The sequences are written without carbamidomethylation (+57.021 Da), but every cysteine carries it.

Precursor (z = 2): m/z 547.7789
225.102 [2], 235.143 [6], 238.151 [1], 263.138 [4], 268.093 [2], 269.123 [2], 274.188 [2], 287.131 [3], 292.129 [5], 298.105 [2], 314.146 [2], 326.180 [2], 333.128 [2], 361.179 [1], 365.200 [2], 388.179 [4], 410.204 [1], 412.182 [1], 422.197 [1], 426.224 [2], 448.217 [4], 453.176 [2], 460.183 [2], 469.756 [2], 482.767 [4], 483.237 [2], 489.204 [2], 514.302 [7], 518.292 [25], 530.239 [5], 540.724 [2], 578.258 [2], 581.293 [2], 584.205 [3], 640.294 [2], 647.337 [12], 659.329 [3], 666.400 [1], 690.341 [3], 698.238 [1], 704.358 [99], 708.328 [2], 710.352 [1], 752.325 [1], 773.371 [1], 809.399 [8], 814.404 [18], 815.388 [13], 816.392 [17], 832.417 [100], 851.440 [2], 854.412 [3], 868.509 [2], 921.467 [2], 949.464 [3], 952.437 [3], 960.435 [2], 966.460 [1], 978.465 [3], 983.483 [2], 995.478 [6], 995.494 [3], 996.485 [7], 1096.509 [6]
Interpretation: VYQGEITER, high
Modifications: none
Elemental formula: C47H75N13O17
Intensity explained: 72%
Cleavages seen: 6 of 8
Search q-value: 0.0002
Protein's organism: Homo sapiens
Fragment assignments:
225.102 [2] "unknown", 235.143 [6] "a_2", 238.151 [1] "unknown", 263.138 [4] "b_2", 268.093 [2] "unknown", 269.123 [2] "unknown", 274.188 [2] "unknown", 287.131 [3] "y_2-NH3", 292.129 [5] "internal YQ", 298.105 [2] "unknown", 314.146 [2] "unknown", 326.180 [2] "unknown", 333.128 [2] "unknown", 361.179 [1] "unknown", 365.200 [2] "unknown", 388.179 [4] "y_3-NH3", 410.204 [1] "unknown", 412.182 [1] "unknown", 422.197 [1] "unknown", 426.224 [2] "unknown", 448.217 [4] "b_4", 453.176 [2] "unknown", 460.183 [2] "unknown", 469.756 [2] "unknown", 482.767 [4] "unknown", 483.237 [2] "unknown", 489.204 [2] "unknown", 514.302 [7] "unknown", 518.292 [25] "y_4", 530.239 [5] "unknown", 540.724 [2] "unknown", 578.258 [2] "unknown", 581.293 [2] "unknown", 584.205 [3] "unknown", 640.294 [2] "unknown", 647.337 [12] "y_5", 659.329 [3] "unknown", 666.400 [1] "unknown", 690.341 [3] "b_6", 698.238 [1] "unknown", 704.358 [99] "y_6", 708.328 [2] "unknown", 710.352 [1] "unknown", 752.325 [1] "unknown", 773.371 [1] "b_7-H2O", 809.399 [8] "unknown", 814.404 [18] "y_7-H2O", 815.388 [13] "y_7-NH3", 816.392 [17] "unknown", 832.417 [100] "y_7", 851.440 [2] "unknown", 854.412 [3] "unknown", 868.509 [2] "unknown", 921.467 [2] "unknown", 949.464 [3] "unknown", 952.437 [3] "unknown", 960.435 [2] "unknown", 966.460 [1] "unknown", 978.465 [3] "y_8-NH3", 983.483 [2] "unknown", 995.478 [6] "y_8", 995.494 [3] "unknown", 996.485 [7] "y_8 13C", 1096.509 [6] "unknown"

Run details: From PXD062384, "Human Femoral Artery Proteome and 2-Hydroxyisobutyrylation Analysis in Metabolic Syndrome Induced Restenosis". Species sampled: Homo sapiens. The sample was digested using trypsin. Mass spectrometer: timsTOF Pro. Multiply charged fragments may be listed at their singly charged m/z, since the data were charge-deconvoluted.